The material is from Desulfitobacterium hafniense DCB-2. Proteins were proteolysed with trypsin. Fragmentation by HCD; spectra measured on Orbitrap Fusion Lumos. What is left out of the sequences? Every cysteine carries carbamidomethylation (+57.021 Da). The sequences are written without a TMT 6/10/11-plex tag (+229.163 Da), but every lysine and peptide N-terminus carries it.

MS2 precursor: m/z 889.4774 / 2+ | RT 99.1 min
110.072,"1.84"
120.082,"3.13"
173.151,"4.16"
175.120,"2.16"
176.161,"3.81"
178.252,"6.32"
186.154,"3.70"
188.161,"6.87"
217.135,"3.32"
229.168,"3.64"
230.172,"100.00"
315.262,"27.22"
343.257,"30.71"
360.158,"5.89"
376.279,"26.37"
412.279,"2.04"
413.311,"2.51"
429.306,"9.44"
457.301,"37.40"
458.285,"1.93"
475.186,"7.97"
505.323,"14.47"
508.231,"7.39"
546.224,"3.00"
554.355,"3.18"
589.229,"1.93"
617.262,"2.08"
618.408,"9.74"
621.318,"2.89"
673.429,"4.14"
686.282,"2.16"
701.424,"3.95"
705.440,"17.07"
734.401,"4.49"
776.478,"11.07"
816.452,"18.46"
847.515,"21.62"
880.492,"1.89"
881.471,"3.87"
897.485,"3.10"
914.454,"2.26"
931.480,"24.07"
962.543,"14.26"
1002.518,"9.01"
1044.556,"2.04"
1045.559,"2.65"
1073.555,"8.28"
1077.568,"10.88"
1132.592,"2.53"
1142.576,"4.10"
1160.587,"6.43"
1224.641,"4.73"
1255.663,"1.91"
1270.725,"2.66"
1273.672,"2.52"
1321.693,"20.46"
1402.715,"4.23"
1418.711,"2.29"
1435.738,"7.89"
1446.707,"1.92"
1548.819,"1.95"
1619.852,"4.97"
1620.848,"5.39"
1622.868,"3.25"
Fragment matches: y1 175.120, y8 897.485, y9 1044.556, y11 1270.725, b2 508.231, b3 621.318, b4 734.401, b5 881.471, imm F 120.082, whole tag 230.172, y9 iso1 1045.559
First choice: M[Dioxidation]DILFPESAPLQR
Confidence: possible
Neutral mass: 1776.940 Da